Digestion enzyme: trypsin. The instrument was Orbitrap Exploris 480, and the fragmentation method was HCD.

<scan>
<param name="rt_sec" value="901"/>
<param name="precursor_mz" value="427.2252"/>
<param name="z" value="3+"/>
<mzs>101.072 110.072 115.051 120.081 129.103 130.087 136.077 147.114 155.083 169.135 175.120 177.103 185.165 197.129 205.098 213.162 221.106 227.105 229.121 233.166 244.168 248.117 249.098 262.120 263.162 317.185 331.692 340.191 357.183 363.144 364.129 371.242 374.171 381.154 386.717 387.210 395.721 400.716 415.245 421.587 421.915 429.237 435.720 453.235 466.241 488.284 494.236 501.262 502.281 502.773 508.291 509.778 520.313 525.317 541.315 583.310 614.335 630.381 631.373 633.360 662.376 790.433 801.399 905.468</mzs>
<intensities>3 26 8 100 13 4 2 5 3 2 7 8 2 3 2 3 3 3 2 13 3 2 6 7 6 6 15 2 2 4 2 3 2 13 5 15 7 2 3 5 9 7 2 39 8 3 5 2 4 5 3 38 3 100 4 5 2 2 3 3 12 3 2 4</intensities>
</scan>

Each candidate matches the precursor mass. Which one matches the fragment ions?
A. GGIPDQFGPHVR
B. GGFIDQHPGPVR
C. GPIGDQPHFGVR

Option: B; peptide: GGFIDQHPGPVR.

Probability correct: 0.99
Marked peaks: 101.07 imm(Q), 110.07 imm(H), 115.05 b2, 120.08 imm(F), 155.08 int(PG), 169.14 int(PV-CO), 175.12 y1, 177.10 int(GF-CO), 197.13 int(PV), 205.10 int(GF), 229.12 int(ID), 262.12 b3, 263.16 y5^2, 331.69 y6^2, 371.24 y3, 381.15 int(DQH), 387.21 y7-NH3^2, 395.72 y7^2, 453.24 y8^2, 494.24 int(IDQH), 501.26 y9-NH3^2, 508.29 y5-NH3, 509.78 y9^2, 525.32 y5, 583.31 y10^2, 662.38 y6, 790.43 y7, 905.47 y8